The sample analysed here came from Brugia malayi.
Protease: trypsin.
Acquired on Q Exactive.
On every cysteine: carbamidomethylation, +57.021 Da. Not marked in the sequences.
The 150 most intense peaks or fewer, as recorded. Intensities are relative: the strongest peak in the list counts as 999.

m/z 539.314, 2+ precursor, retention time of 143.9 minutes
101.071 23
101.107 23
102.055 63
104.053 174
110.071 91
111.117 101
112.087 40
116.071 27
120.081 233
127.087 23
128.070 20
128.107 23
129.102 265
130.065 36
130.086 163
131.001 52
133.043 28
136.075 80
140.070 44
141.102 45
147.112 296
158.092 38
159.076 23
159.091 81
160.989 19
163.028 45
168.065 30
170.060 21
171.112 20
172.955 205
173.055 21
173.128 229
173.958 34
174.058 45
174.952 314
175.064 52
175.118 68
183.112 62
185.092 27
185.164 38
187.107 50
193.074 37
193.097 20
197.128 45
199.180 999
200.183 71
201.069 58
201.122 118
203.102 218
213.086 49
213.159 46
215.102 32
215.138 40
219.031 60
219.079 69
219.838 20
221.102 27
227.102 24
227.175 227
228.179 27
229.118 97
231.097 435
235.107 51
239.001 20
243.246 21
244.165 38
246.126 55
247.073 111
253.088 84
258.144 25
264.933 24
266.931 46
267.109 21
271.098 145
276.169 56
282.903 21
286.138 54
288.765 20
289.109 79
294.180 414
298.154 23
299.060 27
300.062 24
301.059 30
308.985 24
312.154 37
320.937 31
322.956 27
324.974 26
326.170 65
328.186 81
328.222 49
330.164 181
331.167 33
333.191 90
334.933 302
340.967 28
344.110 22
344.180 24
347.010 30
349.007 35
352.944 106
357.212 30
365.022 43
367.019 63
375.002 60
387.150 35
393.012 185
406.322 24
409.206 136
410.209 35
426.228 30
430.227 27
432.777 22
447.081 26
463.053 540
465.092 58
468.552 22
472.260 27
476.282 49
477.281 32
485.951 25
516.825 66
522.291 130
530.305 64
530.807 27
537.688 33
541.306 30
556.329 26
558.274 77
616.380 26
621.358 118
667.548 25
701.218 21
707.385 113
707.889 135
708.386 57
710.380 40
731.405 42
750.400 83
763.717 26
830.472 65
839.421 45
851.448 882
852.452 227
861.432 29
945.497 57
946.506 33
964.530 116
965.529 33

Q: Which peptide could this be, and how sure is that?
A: IITEVLDFK
Match confidence: 0.99
Alternatives: n/a

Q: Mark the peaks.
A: 101.11 Imm-K | 102.06 Imm-E | 120.08 Imm-F | 129.10 y1-H2O+ | 130.09 y1-NH3+ | 147.11 y1+ | 199.18 a2+ | 200.18 a2+ isotope | 227.18 b2+ | 228.18 b2+ isotope | 276.17 y2-H2O+ | 294.18 y2+ | 312.15 internal TEV-H2O | 326.17 internal ITE-H2O | 328.19 internal VLD | 328.22 b3+ | 330.16 internal TEV | 331.17 internal TEV isotope | 344.18 internal ITE | 409.21 y3+ | 410.21 y3+ isotope | 426.23 y7++ | 522.29 y4+ | 530.31 prec-H2O++ | 530.81 prec-H2O++ isotope | 556.33 b5+ | 621.36 y5+ | 750.40 y6+ | 851.45 y7+ | 852.45 y7+ isotope | 964.53 y8+ | 965.53 y8+ isotope

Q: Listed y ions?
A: y1, y2, y3, y4, y5, y6, y7 and y8.